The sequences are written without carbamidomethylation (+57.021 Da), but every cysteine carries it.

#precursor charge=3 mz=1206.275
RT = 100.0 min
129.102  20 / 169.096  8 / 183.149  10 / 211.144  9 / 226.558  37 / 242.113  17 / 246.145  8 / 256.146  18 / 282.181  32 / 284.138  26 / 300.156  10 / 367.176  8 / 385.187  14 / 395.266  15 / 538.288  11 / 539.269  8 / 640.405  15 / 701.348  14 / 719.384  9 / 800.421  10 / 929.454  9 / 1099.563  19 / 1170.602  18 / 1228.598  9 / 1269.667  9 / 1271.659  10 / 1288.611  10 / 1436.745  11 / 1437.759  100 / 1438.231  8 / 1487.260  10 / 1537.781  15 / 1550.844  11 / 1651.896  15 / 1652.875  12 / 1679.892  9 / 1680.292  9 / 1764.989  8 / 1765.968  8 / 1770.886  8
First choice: GTTPWTTAMEDFADSLKLTLPAVAGLEVYYLDK [90%]
Mods: none; Elemental formula: C166H254N36O52S; Intensity explained: 73%; Bonds covered: 14 of 32
Labelled peaks:
  129.102 y1-H2O
  169.096 int. PA
  183.149 int. LP-CO
  211.144 int. LP
  242.113 b3-H2O
  256.146 int. PW-CO
  282.181 int. LPA
  284.138 int. PW
  300.156 int. TTP
  367.176 int. TPW-H2O
  385.187 int. TPW
  538.288 y4
  701.348 y5
  719.384 y13++
  800.421 y6
  929.454 y7
  1099.563 y9
  1170.602 y10
  1269.667 y11
  1436.745 y26++
  1437.759 y13
  1487.260 y27++
  1537.781 y28++
  1550.844 y14
  1651.896 y15
  1764.989 y16

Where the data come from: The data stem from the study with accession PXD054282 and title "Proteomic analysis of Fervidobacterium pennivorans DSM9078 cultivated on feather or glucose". Sample: Fervidobacterium pennivorans DSM 9078. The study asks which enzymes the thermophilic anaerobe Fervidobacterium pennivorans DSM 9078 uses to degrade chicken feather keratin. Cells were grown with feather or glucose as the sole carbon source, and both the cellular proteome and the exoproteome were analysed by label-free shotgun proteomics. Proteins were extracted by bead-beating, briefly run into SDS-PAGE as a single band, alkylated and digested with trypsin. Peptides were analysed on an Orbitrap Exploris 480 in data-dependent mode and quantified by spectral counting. Proteolysis: trypsin. Mass spectrometer used: Orbitrap Exploris 480.